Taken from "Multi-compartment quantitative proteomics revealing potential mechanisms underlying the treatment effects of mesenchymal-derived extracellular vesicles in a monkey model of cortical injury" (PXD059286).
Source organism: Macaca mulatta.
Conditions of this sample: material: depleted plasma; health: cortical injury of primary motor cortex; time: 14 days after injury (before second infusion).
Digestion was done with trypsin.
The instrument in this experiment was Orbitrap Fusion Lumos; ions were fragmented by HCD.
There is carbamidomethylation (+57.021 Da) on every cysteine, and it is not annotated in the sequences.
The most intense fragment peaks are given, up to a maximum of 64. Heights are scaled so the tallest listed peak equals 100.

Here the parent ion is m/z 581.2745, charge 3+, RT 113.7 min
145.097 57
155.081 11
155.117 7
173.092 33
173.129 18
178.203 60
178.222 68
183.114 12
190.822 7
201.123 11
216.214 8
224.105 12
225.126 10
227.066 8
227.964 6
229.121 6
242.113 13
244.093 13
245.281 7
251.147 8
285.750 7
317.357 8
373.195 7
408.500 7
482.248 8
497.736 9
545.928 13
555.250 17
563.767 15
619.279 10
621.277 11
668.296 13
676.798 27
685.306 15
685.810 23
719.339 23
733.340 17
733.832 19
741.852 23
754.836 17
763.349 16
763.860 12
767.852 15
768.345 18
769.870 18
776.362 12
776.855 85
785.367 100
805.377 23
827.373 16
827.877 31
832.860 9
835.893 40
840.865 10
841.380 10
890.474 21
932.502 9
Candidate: ATSIQDWVQKTIAEN and a calcium ion in place of two protons (+37.947 Da), position not fixed by the fragments (confidence 90%)
Precursor neutral mass: 1740.802 Da
Peaks accounted for: 145.097 is a2 | 155.081 is b2-H2O | 173.092 is b2 | 173.129 is internal SI-CO | 183.114 is internal SI-H2O | 201.123 is internal SI | 242.113 is b3-H2O | 244.093 is internal QD | 555.250 is y9-NH3++ | 563.767 is y9++ | 621.277 is y10++ | 676.798 is y11-NH3++ | 685.306 is y11++ | 685.810 is y11++ isotope | 733.340 is y12-NH3++ | 741.852 is y12++ | 776.362 is y13-H2O++ | 776.855 is y13-NH3++ | 785.367 is y13++ | 805.377 is b14++ | 827.373 is y14-NH3++ | 827.877 is y14-NH3++ isotope | 835.893 is y14++ | 841.380 is y7